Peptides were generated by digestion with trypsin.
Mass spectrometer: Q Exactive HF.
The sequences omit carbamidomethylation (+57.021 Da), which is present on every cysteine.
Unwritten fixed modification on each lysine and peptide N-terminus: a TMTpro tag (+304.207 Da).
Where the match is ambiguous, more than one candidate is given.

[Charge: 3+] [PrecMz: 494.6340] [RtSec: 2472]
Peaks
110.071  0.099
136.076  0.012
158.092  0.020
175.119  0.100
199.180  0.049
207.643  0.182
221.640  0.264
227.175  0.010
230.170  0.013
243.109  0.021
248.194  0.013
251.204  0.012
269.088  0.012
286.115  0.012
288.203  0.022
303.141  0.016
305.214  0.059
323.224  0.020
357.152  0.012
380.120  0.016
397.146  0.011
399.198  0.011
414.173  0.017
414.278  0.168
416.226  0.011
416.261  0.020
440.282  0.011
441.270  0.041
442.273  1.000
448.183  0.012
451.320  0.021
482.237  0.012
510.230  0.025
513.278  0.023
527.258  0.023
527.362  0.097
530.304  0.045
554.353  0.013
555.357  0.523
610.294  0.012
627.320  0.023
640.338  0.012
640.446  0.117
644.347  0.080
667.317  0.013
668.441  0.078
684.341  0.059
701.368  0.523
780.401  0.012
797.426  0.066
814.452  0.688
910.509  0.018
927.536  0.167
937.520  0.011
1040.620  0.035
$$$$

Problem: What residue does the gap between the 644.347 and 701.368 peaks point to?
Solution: The residue mass of glycine (G) is 57.021, which matches the gap of 57.021.

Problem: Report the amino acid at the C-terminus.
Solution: It is arginine (R).

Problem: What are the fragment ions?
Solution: immonium H (110.071); y1-NH3 (158.092); y1 (175.119); internal LI-CO (199.180); b1++ (221.640); internal LI (227.175); internal NQ (243.109); internal GNN (286.115); y2 (288.203); tag ion (305.214); internal NNQ (357.152); internal LGNN (399.198); internal GNNQ (414.173); a1 (414.278); y3 (416.261); b1 (442.273); y4-NH3 (513.278); a2 (527.362); y4 (530.304); b2 (555.357); y5-NH3 (627.320); a3 (640.446); y5 (644.347); b3 (668.441); y6-NH3 (684.341); y6 (701.368); y7-NH3 (797.426); y7 (814.452); y8-NH3 (910.509); y8 (927.536); y9 (1040.620)

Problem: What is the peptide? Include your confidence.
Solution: HLILGNNQIR (prob. 99%)

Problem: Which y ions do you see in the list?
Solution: y1, y2, y3, y4, y5, y6, y7, y8 and y9.

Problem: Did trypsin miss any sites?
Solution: No missed sites.

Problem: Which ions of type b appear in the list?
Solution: b1, b2 and b3.

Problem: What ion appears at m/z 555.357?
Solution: m/z 555.357 is due to b2, that is, the first 2 residues (HL), charge 1+.